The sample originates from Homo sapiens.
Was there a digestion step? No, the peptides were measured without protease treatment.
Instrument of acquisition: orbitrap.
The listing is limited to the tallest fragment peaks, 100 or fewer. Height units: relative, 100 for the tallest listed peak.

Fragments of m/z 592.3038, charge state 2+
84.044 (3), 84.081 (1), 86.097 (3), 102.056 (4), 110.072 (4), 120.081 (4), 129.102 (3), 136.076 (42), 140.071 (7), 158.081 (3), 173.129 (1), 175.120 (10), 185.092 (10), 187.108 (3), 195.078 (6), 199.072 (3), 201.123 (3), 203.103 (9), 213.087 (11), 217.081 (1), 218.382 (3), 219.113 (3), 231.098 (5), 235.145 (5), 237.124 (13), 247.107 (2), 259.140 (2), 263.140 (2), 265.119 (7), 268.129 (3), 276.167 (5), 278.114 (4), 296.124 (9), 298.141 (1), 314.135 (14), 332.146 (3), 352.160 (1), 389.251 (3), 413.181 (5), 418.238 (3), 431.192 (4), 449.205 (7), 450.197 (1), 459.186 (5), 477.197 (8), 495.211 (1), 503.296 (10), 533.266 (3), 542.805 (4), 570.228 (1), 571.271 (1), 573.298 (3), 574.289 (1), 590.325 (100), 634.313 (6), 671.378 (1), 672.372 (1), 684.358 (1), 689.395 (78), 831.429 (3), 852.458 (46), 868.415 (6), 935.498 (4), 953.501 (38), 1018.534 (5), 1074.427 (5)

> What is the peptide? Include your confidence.
ETTYVSNLTR - 99%

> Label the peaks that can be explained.
* 590.325 = y5
* 689.395 = y6
* 852.458 = y7
* 136.076 = Y immonium
* 953.501 = y8
* 314.135 = b3-H2O
* 237.124 = int(TY-CO)
* 213.087 = b2-H2O
* 175.120 = y1
* 503.296 = y4
* 203.103 = a2
* 477.197 = b4-H2O
* 265.119 = int(TY)
* 231.098 = b2
* 235.145 = int(YV-CO)
* 276.167 = y2
* 935.498 = y8-H2O
* 102.056 = a1
* 86.097 = L/I immonium
* 187.108 = int(VS)
* 573.298 = y5-NH3
* 84.044 = E-H2O immonium
* 332.146 = b3
* 389.251 = y3
* 259.140 = y2-NH3
* 263.140 = int(YV)
* 247.107 = int(TY-H2O)
* 672.372 = y6-NH3
* 671.378 = y6-H2O
* 495.211 = b4
Likely co-fragmented peptide: ESVSFTDGSVR [z=2] - b2 217.081, y4 418.238, y5 533.266, y6 634.313, y8 868.415